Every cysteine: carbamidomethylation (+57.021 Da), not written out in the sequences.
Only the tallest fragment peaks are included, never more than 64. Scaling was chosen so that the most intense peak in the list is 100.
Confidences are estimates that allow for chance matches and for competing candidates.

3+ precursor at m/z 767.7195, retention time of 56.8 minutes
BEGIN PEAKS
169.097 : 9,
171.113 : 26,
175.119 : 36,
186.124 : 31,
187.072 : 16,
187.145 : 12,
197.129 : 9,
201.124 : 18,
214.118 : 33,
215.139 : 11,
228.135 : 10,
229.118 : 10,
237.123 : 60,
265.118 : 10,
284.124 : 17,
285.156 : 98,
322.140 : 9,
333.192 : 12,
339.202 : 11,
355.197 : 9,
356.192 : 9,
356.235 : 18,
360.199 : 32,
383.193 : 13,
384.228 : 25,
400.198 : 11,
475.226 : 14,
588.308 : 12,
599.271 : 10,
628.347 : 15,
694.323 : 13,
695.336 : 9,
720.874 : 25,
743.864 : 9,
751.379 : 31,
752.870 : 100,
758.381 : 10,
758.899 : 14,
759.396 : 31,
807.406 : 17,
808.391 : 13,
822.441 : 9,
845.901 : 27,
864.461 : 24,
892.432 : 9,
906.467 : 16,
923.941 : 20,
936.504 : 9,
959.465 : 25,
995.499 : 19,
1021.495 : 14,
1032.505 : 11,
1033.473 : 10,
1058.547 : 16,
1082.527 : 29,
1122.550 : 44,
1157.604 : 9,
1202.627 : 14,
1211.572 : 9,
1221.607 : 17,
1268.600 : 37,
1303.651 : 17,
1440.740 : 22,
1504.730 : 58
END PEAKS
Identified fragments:
b2 171.113
y1 175.119
int(VN-CO) 186.124
int(GE) 187.072
int(VT) 201.124
int(VN) 214.118
int(VAG) 228.135
int(EV) 229.118
int(GEP) 284.124
b3 285.156
int(VGEP) 383.193
b4 384.228
int(PGEVTD) 599.271
y5 694.323
y12-H2O 2+ 695.336
y13-CH4SO 2+ 720.874
y13-H2O 2+ 743.864
y13 2+ 752.870
y6 807.406
y14-H2O 2+ 808.391
y15 2+ 845.901
y7 906.467
y17 2+ 923.941
y18 2+ 959.465
y8 1021.495
y9-CH4SO 1058.547
y9 1122.550
y10 1221.607
y13-CH4SO 1440.740
y13 1504.730
Best match: AVNVAGVGEPGEVTDVIEM[Oxidation]KDR (confident, 99%)
Modified residues: oxidation on M19 | Elemental formula: C96H161N27O36S | Monoisotopic mass: 2300.1318 Da | Mass error: +2.1 ppm | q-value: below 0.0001 | Source protein: Titin (Ttn, A2ASS6) | Taxon: Mus musculus | Precursor neutral mass: 2300.137 Da

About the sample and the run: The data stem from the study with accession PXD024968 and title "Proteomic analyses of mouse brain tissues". Species: Mus musculus. Protein cleavage by trypsin. MS2 spectra: HCD, acquired on Q Exactive HF.